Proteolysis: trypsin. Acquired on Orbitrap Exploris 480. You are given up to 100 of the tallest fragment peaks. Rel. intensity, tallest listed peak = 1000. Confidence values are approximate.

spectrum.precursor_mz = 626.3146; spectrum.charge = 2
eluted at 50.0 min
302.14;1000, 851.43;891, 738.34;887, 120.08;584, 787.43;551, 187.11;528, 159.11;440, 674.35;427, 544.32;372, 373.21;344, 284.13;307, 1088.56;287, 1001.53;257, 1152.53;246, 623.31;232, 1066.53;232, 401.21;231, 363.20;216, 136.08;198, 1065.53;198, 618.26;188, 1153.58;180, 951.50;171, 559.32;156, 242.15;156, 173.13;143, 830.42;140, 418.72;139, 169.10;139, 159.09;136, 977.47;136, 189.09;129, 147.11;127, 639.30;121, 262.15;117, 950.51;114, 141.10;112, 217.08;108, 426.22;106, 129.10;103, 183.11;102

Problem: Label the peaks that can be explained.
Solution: {"a2": 159.11, "b2-H2O": 169.10, "b2": 187.11, "TS internal": 189.09, "y2": 262.15, "b3-H2O": 284.13, "b3": 302.14, "y3": 363.20, "a4": 373.21, "b4": 401.21, "y7^2": 426.22, "y5-CH4SO": 559.32, "y5": 623.31, "y6": 738.34, "y7-CH4SO": 787.43, "y7": 851.43, "y9-CH4SO": 1001.53, "y9": 1065.53, "y9 M+1": 1066.53, "y10-CH4SO": 1088.56}

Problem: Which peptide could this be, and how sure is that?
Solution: VSDVIDM[Oxidation]ITSR - 0.99

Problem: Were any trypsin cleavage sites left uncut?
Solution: None were missed.

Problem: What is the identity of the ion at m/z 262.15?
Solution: You are looking at y2 at m/z 262.15, which corresponds to the last 2 residues (SR), charge 1+.

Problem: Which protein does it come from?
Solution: DNA, SC003 (AO090003001341, Q2UJ64, Aspergillus oryzae), residues 106 to 116.